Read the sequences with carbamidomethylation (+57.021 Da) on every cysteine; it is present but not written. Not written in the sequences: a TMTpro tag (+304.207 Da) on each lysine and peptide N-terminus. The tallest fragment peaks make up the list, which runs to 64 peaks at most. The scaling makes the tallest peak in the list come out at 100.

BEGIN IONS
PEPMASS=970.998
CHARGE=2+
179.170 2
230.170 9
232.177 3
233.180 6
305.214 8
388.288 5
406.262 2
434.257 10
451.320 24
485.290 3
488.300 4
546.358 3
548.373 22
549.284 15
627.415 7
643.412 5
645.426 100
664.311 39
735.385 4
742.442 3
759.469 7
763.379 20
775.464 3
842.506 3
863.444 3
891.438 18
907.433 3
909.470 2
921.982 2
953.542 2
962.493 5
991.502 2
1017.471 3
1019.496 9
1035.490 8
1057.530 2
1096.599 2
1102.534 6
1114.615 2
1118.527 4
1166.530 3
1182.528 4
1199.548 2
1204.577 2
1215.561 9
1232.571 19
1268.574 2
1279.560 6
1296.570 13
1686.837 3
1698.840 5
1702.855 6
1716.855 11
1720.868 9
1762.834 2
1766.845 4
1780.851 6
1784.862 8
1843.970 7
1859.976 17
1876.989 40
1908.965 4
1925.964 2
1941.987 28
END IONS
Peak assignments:
* 305.214 = cleaved tag
* 406.262 = a1
* 434.257 = b1
* 451.320 = y1
* 548.373 = y2
* 549.284 = b2
* 627.415 = y3-H2O
* 645.426 = y3
* 664.311 = b3
* 735.385 = a4
* 742.442 = y4-NH3
* 759.469 = y4
* 763.379 = b4
* 863.444 = a5
* 891.438 = b5
* 962.493 = p-NH3^2
* 991.502 = a6
* 1019.496 = b6
* 1182.528 = b7
* 1268.574 = a8
* 1296.570 = b8
Ranking:
- EDDVQQM[+31.9898]NPPK: 90%
PTMs: dioxidation on M7 | Molecular formula: C69[13C]14H135N17[15N]4O29S | Explained intensity: 54% | Bond coverage: 10 of 10 | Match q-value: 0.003 | Protein match: Myosin heavy chain, cardiac muscle isoform isoform X3 (LOC103050634, A0A9F2QWV4) | Position in protein: 160-170 | Measured neutral mass: 1939.981 Da

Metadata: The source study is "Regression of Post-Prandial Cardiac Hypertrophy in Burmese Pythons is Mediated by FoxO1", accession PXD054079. The sample was prepared from Python bivittatus. Conditions of this sample: material: heart ventricle tissue; mixed: pooled feeding timepoints (TMT multiplex). The digestion used trypsin. Instrument of acquisition: Q Exactive HF-X. These are deconvoluted peaks, so an ion of higher charge, the precursor included, can appear at its 1+ m/z.